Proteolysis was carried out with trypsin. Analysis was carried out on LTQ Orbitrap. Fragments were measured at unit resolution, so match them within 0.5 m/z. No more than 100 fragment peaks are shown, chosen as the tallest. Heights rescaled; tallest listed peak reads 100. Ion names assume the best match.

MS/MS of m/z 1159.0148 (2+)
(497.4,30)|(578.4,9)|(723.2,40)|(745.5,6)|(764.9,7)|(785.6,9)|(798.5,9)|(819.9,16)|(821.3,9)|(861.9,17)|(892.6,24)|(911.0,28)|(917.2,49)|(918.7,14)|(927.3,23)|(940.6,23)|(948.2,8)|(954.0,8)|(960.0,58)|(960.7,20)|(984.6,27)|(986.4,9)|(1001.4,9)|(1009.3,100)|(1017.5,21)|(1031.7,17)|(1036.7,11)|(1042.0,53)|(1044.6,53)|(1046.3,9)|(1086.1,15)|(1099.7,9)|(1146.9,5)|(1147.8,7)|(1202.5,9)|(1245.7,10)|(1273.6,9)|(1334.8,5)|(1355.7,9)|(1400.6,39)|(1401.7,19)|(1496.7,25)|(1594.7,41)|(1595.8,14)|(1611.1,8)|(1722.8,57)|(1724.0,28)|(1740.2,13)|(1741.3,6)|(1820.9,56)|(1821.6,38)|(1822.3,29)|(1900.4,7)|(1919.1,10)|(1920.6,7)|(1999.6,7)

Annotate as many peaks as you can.
578.4 (y_5) | 917.2 (y_8) | 1202.5 (y_10) | 1273.6 (y_11) | 1594.7 (y_14) | 1820.9 (y_16) | 911.0 (y_16 2+) | 960.7 (y_17 2+) | 1009.3 (y_18 2+) | 497.4 (b_6) | 723.2 (b_8) | 1044.6 (b_11) | 1400.6 (b_14) | 1611.1 (b_16) | 927.3 (b_18 2+) | 984.6 (b_19 2+) | 1042.0 (b_20 2+) | 1496.7 (y_14-H3PO4) | 1722.8 (y_16-H3PO4) | 1919.1 (y_18-H3PO4) | 960.0 (y_18-H3PO4 2+) | 1017.5 (b_12-H3PO4) | 1146.9 (b_13-H3PO4) | 1036.7 (b_21-H3PO4 2+) | 1401.7 (b_14 isotope) | 1595.8 (y_14 isotope) | 1724.0 (y_16-H3PO4 isotope)

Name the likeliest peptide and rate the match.
* SAAAPVPEPGS(+79.97)AERPIELDDSE, probability 99%

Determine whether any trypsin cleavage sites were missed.
Zero missed sites.

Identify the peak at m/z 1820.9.
The identity of the m/z 1820.9 peak is y_16: the last 16 residues (PEPGSAERPIELDDSE), charge 1+.